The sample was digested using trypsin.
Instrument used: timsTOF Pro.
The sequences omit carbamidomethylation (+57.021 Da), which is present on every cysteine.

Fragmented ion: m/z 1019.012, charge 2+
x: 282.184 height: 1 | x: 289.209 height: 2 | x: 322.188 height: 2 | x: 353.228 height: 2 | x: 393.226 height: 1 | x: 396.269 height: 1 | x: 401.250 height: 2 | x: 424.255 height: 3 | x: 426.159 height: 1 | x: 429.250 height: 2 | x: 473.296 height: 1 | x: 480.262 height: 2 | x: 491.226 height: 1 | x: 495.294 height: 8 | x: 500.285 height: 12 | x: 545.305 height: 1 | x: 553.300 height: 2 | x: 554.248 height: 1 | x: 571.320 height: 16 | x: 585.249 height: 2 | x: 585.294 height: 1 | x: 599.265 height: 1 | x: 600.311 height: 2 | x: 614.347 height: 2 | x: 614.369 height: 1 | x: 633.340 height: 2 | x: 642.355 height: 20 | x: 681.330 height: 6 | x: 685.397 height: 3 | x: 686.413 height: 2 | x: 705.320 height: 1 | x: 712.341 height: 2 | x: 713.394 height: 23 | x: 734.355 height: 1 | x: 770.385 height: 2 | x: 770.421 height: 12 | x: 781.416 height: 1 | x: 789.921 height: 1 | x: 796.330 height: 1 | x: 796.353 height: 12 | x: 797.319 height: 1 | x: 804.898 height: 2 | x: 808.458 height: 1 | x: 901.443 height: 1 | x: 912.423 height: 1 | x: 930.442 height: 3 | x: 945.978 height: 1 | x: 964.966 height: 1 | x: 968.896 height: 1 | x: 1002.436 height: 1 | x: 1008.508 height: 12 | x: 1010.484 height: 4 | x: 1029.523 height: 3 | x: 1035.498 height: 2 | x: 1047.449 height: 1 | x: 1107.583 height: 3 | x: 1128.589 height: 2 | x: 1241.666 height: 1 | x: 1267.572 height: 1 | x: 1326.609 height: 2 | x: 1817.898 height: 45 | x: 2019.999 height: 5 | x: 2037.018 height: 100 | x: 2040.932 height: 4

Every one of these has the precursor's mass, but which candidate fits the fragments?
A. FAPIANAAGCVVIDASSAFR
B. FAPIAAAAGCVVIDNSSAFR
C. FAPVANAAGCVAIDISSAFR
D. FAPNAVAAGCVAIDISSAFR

Choose B, FAPIAAAAGCVVIDNSSAFR.

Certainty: very strong, 99%
What each peak is: y2 = 322.188; y3 = 393.226; int(PIAAA) = 424.255; b4 = 429.250; y4 = 480.262; int(PIAAAA) = 495.294; b5 = 500.285; b6 = 571.320; a7 = 614.369; b7 = 642.355; y6 = 681.330; b8 = 713.394; b9 = 770.421; y7 = 796.353; y16 2+ = 804.898; y18-NH3 2+ = 901.443; b10-H2O = 912.423; b10 = 930.442; y9 = 1008.508; parent-NH3 2+ = 1010.484; b11 = 1029.523; y10 = 1107.583; b12 = 1128.589; b13 = 1241.666; parent = 2037.018